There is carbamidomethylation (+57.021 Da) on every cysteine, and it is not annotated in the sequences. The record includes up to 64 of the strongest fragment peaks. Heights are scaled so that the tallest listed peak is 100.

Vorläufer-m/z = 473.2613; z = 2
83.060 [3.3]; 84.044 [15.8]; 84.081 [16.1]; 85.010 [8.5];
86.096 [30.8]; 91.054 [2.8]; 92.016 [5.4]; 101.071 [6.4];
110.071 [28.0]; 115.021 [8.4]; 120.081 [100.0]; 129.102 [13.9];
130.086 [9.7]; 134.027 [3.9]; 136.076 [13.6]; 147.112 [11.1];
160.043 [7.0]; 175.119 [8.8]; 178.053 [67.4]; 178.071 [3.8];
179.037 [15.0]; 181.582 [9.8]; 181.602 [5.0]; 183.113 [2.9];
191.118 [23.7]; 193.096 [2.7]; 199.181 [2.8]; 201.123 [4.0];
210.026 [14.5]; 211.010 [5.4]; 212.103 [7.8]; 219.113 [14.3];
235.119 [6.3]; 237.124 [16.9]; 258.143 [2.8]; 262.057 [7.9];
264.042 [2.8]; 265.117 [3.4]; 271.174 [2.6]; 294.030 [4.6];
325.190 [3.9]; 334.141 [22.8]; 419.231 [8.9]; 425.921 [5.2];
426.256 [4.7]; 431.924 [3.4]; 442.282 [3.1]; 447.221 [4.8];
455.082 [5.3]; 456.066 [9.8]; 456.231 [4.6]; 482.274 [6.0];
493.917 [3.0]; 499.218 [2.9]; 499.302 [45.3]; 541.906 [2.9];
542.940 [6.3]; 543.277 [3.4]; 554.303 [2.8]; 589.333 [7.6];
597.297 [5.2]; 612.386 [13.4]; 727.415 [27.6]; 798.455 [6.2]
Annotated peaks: 175.12 -> y1 +R, 499.30 -> y4 +PNL, 612.39 -> y5 +I, 727.42 -> y6 +D, 798.46 -> y7 +A, 219.11 -> b2 +FA, 334.14 -> b3 +D, 447.22 -> b4 +I, 271.17 -> y2-NH3, 482.27 -> y4-NH3, 191.12 -> a2, 419.23 -> a4, 212.10 -> internal-PN, 325.19 -> internal-IPN, 86.10 -> immonium L/I, 120.08 -> immonium F
Proposed sequence: FADIPNLR [0.98]
Modified residues: none; Monoisotopic mass: 944.5080 Da; Explained intensity: 45%; Protein match: Mimecan (OGN, P20774); Location: 139-146; Protein's organism: Homo sapiens; Precursor neutral mass: 944.508 Da

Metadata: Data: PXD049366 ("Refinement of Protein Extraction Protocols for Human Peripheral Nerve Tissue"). Source organism: Homo sapiens. Sample details: material: sural nerve tissue, fresh frozen; extract: RIPA buffer then 8 M urea, Bullet Blender; dose: 600 µg tissue. The peptides come from proteins digested with trypsin. Mass spectrometer: Orbitrap Eclipse. Fragmentation method: HCD.